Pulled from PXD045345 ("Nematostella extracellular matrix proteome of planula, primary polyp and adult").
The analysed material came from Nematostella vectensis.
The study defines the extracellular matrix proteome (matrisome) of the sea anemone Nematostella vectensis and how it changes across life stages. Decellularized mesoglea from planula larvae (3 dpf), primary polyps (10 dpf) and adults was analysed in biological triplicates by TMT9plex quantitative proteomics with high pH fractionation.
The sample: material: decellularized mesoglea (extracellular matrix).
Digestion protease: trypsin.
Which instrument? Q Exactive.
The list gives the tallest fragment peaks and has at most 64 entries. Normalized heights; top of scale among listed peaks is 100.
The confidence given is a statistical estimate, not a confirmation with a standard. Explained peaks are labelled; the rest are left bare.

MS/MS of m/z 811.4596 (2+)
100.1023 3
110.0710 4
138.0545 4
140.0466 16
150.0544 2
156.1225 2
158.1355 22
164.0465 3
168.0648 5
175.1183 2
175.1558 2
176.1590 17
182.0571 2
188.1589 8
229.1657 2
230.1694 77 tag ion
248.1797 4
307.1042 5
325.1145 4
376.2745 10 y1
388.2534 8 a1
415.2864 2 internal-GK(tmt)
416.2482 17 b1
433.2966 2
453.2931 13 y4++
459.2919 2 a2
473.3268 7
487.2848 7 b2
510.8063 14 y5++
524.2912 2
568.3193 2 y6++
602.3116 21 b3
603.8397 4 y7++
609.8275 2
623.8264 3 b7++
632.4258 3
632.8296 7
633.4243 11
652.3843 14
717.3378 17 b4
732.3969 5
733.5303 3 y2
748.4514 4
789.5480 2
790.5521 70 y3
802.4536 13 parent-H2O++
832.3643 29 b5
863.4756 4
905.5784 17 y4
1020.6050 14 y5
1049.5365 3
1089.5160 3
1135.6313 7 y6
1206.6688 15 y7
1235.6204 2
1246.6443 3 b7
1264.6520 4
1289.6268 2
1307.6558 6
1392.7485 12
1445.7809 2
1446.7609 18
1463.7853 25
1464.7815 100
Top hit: (tmt)-WADDDGK(tmt)K(tmt)
Estimated confidence: 99%
Lower-ranked matches: n/a
Formula: C64[13C]12H119N14[15N]3O21; Calculated mass: 1620.9080 Da; Mass error: -2.1 ppm; Cleavages seen: 7 of 7; Neutral mass: 1620.905 Da; Residues the ladder does not order: none